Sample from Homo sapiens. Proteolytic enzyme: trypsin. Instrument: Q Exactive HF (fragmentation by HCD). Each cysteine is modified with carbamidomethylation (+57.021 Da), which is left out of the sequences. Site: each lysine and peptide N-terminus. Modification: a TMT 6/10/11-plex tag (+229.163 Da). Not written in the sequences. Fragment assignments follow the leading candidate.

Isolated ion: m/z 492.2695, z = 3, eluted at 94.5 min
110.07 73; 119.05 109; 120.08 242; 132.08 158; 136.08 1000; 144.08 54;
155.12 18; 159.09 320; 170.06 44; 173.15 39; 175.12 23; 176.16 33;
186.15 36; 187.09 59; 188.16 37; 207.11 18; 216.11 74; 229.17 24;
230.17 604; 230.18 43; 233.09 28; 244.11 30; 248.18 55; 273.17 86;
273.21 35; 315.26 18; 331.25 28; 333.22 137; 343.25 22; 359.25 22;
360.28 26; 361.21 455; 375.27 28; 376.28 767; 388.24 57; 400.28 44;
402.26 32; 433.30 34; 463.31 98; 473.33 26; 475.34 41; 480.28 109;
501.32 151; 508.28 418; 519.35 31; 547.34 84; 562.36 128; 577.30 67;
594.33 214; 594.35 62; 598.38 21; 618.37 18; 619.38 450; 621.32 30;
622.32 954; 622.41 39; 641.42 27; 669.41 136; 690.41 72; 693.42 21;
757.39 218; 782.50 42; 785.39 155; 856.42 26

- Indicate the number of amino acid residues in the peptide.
  Residues: 8.

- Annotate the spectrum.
  y1 +K 376.28
y2 +W 562.36
y3 +G 619.38
y4 +A 690.41
b1 +M 361.21
b2 +F 508.28
b3 +N 622.32
b4 +Y 785.39
b5 +A 856.42
y1-17 359.25
y2-17^2 273.17
a1 333.22
a2 480.28
a3 594.33
a4 757.39
GW-28 internal 216.11
GW internal 244.11
immonium F 120.08
immonium Y 136.08
immonium W 159.09
whole tag 230.17

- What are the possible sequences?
    MFNYAGWK, almost certain, 99%